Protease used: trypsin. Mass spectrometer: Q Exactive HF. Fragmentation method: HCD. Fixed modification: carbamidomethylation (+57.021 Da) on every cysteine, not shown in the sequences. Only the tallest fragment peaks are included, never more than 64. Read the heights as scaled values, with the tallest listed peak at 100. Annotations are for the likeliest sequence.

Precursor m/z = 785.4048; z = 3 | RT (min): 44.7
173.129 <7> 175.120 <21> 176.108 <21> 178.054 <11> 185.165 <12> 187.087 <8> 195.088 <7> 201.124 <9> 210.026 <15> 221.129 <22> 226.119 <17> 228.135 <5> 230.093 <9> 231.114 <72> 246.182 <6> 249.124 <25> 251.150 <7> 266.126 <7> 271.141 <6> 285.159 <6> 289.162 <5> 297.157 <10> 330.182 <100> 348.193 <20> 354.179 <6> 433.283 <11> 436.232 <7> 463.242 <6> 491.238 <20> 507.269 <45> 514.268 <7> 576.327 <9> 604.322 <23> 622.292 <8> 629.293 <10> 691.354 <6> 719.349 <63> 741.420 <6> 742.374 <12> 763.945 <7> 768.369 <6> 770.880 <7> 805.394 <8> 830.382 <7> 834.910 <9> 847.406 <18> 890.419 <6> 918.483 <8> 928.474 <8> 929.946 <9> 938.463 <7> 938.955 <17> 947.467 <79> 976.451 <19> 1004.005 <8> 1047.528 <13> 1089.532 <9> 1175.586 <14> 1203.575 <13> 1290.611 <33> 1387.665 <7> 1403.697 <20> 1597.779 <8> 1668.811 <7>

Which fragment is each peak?
175.120 (y1), 289.162 (y2), 436.232 (y3), 507.269 (y4), 622.292 (y5), 719.349 (y6), 847.406 (y7), 976.451 (y8), 1089.532 (y9), 1203.575 (y10), 1290.611 (y11), 1403.697 (y12), 770.880 (y13++), 1597.779 (y14), 1668.811 (y15), 834.910 (y15++), 947.467 (y17++), 1004.005 (y18++), 249.124 (b2), 348.193 (b3), 830.382 (y7-NH3), 890.419 (y16-NH3++), 938.463 (y17-H2O++), 938.955 (y17-NH3++), 231.114 (b2-H2O), 330.182 (b3-H2O), 221.129 (a2), 173.129 (TV-CO internal), 195.088 (GH internal), 201.124 (TV internal), 226.119 (PQ internal), 228.135 (NL internal), 251.150 (HL internal), 266.126 (AGH internal), 297.157 (PQA internal), 354.179 (PQAG internal), 491.238 (PQAGH internal), 604.322 (PQAGHL internal)

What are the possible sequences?
FTVIPQAGHLSNLEQPDAFNR
Assignment confidence: confident, 99%
Competing matches: none found

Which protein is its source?
Putative 3-oxoadipate enol-lactonase (NITINOP_0973, A0A0S4KNC6), residues 233 to 253.

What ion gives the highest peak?
The peak at m/z 330.182 belongs to b3-H2O, i.e. the first 3 residues (FTV), charge 1+ after loss of water.

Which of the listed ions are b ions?
b2 and b3.